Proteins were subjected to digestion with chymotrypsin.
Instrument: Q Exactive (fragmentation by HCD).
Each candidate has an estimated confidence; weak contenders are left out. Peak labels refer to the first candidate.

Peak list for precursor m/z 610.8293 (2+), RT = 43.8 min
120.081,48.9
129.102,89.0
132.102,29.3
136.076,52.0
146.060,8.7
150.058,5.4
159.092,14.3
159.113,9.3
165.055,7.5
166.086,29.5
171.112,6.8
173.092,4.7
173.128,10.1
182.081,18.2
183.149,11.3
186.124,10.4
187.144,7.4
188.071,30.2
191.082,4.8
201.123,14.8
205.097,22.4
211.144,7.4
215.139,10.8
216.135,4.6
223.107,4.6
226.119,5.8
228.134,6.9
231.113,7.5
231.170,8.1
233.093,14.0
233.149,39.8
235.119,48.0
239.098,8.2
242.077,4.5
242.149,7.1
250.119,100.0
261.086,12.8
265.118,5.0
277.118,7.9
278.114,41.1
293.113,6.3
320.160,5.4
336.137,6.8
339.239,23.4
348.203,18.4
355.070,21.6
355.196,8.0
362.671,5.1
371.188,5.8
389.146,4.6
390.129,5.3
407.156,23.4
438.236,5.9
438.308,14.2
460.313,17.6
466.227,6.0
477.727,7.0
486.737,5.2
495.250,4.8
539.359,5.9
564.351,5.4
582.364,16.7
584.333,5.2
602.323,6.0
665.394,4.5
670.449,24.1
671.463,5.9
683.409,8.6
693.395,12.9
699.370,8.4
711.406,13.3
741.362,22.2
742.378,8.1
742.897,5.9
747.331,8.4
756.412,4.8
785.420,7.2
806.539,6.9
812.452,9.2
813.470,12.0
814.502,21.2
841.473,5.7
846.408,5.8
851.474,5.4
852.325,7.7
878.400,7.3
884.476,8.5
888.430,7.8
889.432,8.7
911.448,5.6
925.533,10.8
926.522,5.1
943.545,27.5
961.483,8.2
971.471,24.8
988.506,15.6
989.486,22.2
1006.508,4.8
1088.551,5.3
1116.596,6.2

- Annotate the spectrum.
  132.102,y1
233.149,y2
460.313,y4
670.449,y6
814.502,y8
943.545,y9
278.114,b2
407.156,b3
889.432,b8
988.506,b9
215.139,y2-18
925.533,y9-18
926.522,y9-17
261.086,b2-17
389.146,b3-18
390.129,b3-17
250.119,a2
339.239,int. PIK
355.196,int. GSPI
438.308,int. PIKV
136.076,imm(Y)

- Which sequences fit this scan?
  NYEGSPIKVTL, probability 99%

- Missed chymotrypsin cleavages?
  Number missed: 1, directly after Y2.

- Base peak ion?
  The ion a2 accounts for m/z 250.119: the first 2 residues (NY), charge 1+, minus CO.

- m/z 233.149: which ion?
  Peak m/z 233.149 -> y2: the last 2 residues (TL), charge 1+.

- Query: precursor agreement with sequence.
  Error -0.7 ppm vs. calculated m/z 610.8297.